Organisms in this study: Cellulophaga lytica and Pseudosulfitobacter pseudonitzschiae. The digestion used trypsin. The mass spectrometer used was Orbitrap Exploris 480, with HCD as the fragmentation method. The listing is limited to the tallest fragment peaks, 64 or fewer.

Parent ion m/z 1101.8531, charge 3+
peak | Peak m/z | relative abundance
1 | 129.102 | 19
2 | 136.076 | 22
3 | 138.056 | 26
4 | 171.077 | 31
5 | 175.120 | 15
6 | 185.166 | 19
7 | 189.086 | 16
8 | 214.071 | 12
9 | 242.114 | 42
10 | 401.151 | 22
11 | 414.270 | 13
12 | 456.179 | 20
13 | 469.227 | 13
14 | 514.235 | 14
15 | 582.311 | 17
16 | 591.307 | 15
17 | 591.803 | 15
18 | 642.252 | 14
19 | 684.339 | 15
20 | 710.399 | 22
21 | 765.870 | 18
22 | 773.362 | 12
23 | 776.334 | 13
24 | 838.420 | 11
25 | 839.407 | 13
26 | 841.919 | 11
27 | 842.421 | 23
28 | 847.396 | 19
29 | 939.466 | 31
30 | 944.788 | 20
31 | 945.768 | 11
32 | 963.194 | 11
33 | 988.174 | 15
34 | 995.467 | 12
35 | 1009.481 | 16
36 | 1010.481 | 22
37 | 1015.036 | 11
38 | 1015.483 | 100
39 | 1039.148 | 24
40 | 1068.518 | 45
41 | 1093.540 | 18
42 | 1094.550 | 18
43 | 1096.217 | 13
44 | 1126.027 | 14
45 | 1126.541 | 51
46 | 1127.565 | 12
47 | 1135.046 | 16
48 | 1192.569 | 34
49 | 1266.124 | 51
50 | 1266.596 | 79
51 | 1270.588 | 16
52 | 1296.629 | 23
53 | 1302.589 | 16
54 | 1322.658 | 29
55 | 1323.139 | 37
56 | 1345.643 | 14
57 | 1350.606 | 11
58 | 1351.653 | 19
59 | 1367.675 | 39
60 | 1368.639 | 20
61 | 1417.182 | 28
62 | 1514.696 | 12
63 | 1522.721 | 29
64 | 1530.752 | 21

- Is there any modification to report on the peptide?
  No modifications to list.

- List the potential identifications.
  TSAPDGMIFDNKGYLYYADLENDKIMYR, confident, 99%

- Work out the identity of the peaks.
  1015.48 is y25+++, 1126.54 is y18-NH3++, 1266.12 is y20++, 1068.52 is y8, 242.11 is b3-H2O, 1367.68 is y11, 1192.57 is y19++, 939.47 is y7, 171.08 is b2-H2O, 1322.66 is y21++, 1522.72 is y25++, 1296.63 is y10, 136.08 is imm(Y), 710.40 is y5, 401.15 is internal PDGM, 1530.75 is y12, 847.40 is y13++, 765.87 is y12++, 582.31 is y4, 189.09 is b2, 1135.05 is y18++, 591.80 is y9++ M+1, 684.34 is y11++, 591.31 is y9++, 175.12 is y1, 642.25 is b7-H2O, 514.24 is internal PDGMI, 469.23 is y3, 995.47 is b18-H2O++, 773.36 is b8